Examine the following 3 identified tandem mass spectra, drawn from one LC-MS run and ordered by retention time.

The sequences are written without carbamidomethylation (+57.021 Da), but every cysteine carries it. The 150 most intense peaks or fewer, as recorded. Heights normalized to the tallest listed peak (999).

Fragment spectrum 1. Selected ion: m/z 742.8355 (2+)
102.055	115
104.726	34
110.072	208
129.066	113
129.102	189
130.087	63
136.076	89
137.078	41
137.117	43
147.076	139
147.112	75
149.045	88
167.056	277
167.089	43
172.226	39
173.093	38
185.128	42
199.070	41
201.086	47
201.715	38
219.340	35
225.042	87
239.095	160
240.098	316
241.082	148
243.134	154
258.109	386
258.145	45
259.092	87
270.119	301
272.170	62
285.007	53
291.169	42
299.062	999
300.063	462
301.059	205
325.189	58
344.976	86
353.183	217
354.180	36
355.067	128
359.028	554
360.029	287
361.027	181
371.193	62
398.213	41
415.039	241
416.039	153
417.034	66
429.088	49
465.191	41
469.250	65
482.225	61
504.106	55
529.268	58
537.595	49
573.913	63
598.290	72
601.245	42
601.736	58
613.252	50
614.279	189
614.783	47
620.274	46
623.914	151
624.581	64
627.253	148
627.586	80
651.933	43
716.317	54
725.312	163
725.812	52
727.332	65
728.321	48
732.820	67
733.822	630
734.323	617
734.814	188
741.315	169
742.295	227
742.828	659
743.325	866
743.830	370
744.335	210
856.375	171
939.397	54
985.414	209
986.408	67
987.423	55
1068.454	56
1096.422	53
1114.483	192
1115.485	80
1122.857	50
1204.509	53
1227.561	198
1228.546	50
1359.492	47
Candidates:
1. EQLEEEEEAKHN	confident, 99%
Ions assigned: 102.055 [a1+], 110.072 [immonium H], 240.098 [b2-H2O+], 241.082 [b2-NH3+], 258.109 [b2+], 270.119 [y2+], 353.183 [b3-H2O+], 371.193 [b3+], 398.213 [y3+], 469.250 [y4+], 482.225 [b4-H2O+], 598.290 [y5+], 614.279 [y10++], 614.783 [y10++ isotope], 727.332 [y6+], 733.822 [precursor-H2O++], 734.323 [precursor-H2O++ isotope], 742.828 [precursor++], 743.325 [precursor++ isotope], 743.830 [precursor++ 2nd isotope], 744.335 [precursor++ 3rd isotope], 856.375 [y7+], 985.414 [y8+], 986.408 [y8+ isotope], 1114.483 [y9+], 1115.485 [y9+ isotope], 1227.561 [y10+]

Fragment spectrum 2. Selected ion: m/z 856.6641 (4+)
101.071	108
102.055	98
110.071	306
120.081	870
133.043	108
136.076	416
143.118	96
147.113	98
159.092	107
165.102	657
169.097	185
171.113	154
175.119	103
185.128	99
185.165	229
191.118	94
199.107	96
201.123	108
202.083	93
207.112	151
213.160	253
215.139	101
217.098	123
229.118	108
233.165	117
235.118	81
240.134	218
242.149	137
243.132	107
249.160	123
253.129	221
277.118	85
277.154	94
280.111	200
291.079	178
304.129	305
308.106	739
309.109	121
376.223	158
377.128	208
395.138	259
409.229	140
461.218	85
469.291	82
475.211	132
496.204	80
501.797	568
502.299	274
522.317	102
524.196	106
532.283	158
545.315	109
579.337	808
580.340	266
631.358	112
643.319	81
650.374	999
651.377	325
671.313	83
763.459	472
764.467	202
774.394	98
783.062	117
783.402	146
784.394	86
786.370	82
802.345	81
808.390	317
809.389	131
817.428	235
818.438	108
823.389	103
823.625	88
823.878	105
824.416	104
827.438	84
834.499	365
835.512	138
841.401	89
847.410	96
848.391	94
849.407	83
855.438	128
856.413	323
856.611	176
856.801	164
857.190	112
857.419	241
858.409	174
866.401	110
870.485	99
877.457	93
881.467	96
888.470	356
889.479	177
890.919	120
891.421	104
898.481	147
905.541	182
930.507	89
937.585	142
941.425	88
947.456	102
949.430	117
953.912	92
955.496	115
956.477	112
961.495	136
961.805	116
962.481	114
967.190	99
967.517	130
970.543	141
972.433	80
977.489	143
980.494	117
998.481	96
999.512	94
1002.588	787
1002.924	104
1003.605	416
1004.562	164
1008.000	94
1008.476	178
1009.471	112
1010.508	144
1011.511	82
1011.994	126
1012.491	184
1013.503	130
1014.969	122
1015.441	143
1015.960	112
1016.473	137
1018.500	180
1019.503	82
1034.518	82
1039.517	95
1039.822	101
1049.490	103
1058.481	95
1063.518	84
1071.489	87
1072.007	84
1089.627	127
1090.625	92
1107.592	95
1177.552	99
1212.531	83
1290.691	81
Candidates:
1. FCSFDGANENVWHVLEVESNSPAALAGLRPH	fairly confident, 90%
Ions assigned: 102.055 [immonium E], 110.071 [immonium H], 120.081 [immonium F], 133.043 [immonium C(cam)], 143.118 [int GL-CO], 159.092 [immonium W], 169.097 [int PA], 171.113 [int GL], 185.128 [int AL], 185.165 [int VL-CO], 201.123 [int EV-CO], 202.083 [int SN], 213.160 [int VL], 229.118 [int EV], 235.118 [y2-H2O+], 240.134 [int PAA], 242.149 [int LAG], 253.129 [y2+], 280.111 [a2+], 308.106 [b2+], 309.109 [b2+ isotope], 377.128 [b3-H2O+], 395.138 [b3+], 409.229 [y3+], 501.797 [y10++], 502.299 [y10++ isotope], 522.317 [y4+], 524.196 [b4-H2O+], 545.315 [y11++], 579.337 [y5+], 580.340 [y5+ isotope], 650.374 [y6+], 651.377 [y6+ isotope], 763.459 [y7+], 764.467 [y7+ isotope], 824.416 [y16++], 834.499 [y8+], 905.541 [y9+], 930.507 [y18++], 961.495 [y27+++], 1002.588 [y10+], 1010.508 [y28+++], 1039.517 [y29+++], 1058.481 [b18-H2O++], 1089.627 [y11+], 1090.625 [y11+ isotope], 1290.691 [y13+]

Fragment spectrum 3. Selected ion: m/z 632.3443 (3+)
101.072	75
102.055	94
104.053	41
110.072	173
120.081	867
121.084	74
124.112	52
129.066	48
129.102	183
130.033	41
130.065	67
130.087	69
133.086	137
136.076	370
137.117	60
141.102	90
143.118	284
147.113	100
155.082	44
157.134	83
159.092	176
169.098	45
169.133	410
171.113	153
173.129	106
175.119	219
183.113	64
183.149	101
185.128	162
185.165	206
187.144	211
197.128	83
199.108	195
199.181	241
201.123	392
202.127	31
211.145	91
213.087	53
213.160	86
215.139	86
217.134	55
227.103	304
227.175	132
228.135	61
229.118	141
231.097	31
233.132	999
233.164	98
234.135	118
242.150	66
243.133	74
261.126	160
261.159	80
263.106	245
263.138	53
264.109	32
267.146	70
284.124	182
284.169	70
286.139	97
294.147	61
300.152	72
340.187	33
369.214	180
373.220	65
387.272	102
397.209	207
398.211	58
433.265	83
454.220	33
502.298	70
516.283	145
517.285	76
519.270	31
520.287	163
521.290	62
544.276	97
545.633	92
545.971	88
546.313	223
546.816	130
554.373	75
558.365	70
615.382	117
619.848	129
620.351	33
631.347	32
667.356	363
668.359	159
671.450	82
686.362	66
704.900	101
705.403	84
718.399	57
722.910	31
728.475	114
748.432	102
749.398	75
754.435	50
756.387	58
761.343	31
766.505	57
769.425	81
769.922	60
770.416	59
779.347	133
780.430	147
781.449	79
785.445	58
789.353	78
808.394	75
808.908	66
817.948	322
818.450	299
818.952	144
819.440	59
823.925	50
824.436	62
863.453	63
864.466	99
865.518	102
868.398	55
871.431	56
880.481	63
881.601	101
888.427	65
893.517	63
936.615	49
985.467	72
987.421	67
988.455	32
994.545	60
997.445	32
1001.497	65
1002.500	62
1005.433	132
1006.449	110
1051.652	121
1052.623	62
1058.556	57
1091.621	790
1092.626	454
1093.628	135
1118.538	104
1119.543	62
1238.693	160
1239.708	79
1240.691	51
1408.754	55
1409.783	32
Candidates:
1. M[+15.9949]LPEGLFPEHLIDVLR	confident, 99%
Ions assigned: 102.055 [immonium E], 104.053 [immonium M], 110.072 [immonium H], 120.081 [immonium F], 121.084 [immonium F isotope], 175.119 [y1+], 197.128 [b2-CH4SO+], 233.132 [a2+], 234.135 [a2+ isotope], 261.126 [b2+], 284.124 [int PEG], 340.187 [int LPE], 387.272 [y3+], 397.209 [int LPEG], 398.211 [int LPEG isotope], 433.265 [y7++], 502.298 [y4+], 544.276 [int PEGLF], 545.633 [y14+++], 545.971 [y14+++ isotope], 546.313 [y9++], 546.816 [y9++ isotope], 615.382 [y5+], 619.848 [y10++], 620.351 [y10++ isotope], 704.900 [y12++], 705.403 [y12++ isotope], 769.425 [y13++], 769.922 [y13++ isotope], 770.416 [y13++ 2nd isotope], 817.948 [y14++], 818.450 [y14++ isotope], 818.952 [y14++ 2nd isotope], 865.518 [y7+], 1091.621 [y9+], 1092.626 [y9+ isotope], 1093.628 [y9+ 2nd isotope], 1238.693 [y10+]

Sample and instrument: Source species: Homo sapiens. Sample details: material: prostate tissue, FFPE radical prostatectomy; extract: whole cell protein extract, FASP digest; method: super-SILAC spike-in, SAX fractionation, Q Exactive. The fragmentation method was HCD.